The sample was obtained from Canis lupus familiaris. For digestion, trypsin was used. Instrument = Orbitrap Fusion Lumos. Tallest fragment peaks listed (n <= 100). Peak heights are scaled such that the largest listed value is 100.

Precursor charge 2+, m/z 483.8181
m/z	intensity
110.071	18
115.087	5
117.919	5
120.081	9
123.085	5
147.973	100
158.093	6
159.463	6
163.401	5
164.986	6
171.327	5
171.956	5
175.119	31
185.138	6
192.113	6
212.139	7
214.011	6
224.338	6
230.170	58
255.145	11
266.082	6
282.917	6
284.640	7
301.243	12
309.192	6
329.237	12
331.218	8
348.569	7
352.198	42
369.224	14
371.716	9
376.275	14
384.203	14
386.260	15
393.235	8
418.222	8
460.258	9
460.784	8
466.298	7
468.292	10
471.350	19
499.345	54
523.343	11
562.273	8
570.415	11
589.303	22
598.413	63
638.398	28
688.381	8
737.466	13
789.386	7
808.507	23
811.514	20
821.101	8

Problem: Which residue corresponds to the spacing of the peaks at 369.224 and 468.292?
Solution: The step is 99.068; valine (V) has residue mass 99.068 and matches it.

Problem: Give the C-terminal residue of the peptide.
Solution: Arginine [R].

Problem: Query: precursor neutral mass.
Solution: By the relation M = (m/z − 1.00728) × 2, M is 965.622 Da.

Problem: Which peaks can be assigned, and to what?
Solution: 175.119 = y1, 369.224 = y3, 468.292 = y4, 638.398 = y6, 329.237 = b1, 386.260 = b2, 499.345 = b3, 598.413 = b4, 158.093 = y1-NH3, 255.145 = y2-NH3, 352.198 = y3-NH3, 301.243 = a1, 471.350 = a3, 570.415 = a4, 230.170 = intact tag

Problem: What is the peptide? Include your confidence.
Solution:
#1 [+229.1629]-VGIVPPR - probable

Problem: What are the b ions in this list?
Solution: b1, b2, b3 and b4.

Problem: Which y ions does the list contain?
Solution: y1, y3, y4 and y6.

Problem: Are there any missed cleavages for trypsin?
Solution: Zero.